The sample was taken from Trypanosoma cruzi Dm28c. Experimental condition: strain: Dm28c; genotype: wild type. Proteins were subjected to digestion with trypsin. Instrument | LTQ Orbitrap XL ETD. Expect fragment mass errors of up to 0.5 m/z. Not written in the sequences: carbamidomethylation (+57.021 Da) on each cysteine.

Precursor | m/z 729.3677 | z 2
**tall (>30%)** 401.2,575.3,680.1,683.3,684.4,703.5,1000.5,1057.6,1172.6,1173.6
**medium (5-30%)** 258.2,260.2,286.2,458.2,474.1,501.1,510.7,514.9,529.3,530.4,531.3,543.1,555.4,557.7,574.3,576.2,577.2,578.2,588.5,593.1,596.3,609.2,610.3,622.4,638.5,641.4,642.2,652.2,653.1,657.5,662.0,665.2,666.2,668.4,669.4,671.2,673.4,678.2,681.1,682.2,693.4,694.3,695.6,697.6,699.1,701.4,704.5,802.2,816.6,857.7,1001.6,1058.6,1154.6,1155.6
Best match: VWDGPSIDNDVLK [0.99]
Modified residues: none
Matched intensity: 42%
Bonds covered: 8 of 12
Organism: Trypanosoma cruzi
Measured neutral mass: 1456.721 Da
Ions assigned:
m/z 258.2: a2
m/z 260.2: y2
m/z 286.2: b2
m/z 401.2: b3
m/z 458.2: b4
m/z 555.4: b5
m/z 680.1: y12²⁺
m/z 703.5: y6
m/z 704.5: y6 iso1
m/z 816.6: y7
m/z 1000.5: y9
m/z 1001.6: y9 iso1
m/z 1057.6: y10
m/z 1058.6: y10 iso1
m/z 1154.6: y11-H2O
m/z 1172.6: y11
m/z 1173.6: y11 iso1